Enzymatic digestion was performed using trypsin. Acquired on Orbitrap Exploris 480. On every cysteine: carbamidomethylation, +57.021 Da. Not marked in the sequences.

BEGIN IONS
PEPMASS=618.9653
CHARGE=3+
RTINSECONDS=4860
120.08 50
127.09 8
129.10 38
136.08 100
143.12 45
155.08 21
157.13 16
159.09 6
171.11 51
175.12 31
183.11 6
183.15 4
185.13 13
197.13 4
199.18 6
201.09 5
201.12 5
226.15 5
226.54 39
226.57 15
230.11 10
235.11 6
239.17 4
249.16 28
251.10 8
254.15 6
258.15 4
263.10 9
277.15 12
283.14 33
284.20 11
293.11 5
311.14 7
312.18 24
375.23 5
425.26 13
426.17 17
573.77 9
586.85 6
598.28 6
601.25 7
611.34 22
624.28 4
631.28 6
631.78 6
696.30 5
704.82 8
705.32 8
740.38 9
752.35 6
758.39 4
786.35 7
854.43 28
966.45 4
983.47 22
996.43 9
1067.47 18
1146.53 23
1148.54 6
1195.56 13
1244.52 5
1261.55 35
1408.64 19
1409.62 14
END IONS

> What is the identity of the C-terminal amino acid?
Residue: arginine (R).

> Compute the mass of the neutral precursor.
Mass (neutral) 1853.874 Da, computed as (m/z − 1.00728) × 3.

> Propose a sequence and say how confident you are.
VAIYFDYENEWIHR (99%)

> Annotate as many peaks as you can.
175.12 -> y1, 312.18 -> y2, 425.26 -> y3, 611.34 -> y4, 740.38 -> y5, 854.43 -> y6, 983.47 -> y7, 1146.53 -> y8, 573.77 -> y8++, 1261.55 -> y9, 631.28 -> y9++, 1408.64 -> y10, 704.82 -> y10++, 786.35 -> y11++, 171.11 -> b2, 284.20 -> b3, 1244.52 -> y9-NH3, 696.30 -> y10-NH3++, 143.12 -> a2, 157.13 -> int AI-CO, 185.13 -> int AI, 235.11 -> int FD-CO, 249.16 -> int IY-CO, 263.10 -> int FD, 277.15 -> int IY, 283.14 -> int YF-CO, 293.11 -> int YE, 311.14 -> int YF, 426.17 -> int YFD, 120.08 -> imm(F), 136.08 -> imm(Y), 159.09 -> imm(W), 631.78 -> y9++ 13C, 705.32 -> y10++ 13C

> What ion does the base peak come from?
m/z 136.08 represents imm(Y), namely the immonium ion of tyrosine.

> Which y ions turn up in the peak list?
y1, y2, y3, y4, y5, y6, y7, y8, y9, y10 and y11.

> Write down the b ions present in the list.
b2 and b3.